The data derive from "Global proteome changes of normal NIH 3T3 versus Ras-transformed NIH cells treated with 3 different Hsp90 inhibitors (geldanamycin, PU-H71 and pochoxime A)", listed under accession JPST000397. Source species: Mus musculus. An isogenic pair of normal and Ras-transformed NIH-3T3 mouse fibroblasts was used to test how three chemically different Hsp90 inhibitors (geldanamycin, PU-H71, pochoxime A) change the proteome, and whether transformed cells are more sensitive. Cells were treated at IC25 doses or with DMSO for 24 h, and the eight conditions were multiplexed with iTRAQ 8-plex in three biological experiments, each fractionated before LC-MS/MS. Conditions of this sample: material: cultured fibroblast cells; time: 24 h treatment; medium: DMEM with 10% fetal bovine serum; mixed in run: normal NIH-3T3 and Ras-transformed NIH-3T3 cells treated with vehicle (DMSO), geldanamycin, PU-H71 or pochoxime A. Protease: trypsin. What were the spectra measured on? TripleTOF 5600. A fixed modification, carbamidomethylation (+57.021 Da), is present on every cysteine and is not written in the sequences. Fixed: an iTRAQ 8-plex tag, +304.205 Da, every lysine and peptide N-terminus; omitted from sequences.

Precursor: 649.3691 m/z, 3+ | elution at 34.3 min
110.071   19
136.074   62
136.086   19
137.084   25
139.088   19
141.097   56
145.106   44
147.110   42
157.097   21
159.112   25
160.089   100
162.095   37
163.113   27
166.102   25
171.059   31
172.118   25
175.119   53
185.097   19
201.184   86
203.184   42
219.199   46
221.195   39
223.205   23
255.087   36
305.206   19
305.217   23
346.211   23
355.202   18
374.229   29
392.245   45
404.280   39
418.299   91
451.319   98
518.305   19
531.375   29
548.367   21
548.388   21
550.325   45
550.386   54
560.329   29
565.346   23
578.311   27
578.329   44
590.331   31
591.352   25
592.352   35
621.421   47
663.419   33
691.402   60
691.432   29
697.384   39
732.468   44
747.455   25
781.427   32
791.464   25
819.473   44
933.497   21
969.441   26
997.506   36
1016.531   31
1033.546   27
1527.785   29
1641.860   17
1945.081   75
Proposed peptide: SWLQQSYQAVK
Certainty: high
Competing matches: nothing close
Modifications: only the fixed ones
Chemical formula: C75[13C]14H140N22[15N]2O24
Theoretical neutral mass: 1945.0883 Da
Error: -1.4 ppm
Share of listed intensity explained: 26%
Bond coverage: 7 of 10
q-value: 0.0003
Precursor neutral mass: 1945.085 Da
Marked peaks: y1 = 451.32 | y2 = 550.39 | y3 = 621.42 | b1 = 392.25 | b2 = 578.33 | b3 = 691.40 | b4 = 819.47 | y4-NH3 = 732.47 | b6-H2O = 1016.53 | a2 = 550.33 | a3 = 663.42 | immonium Y = 136.07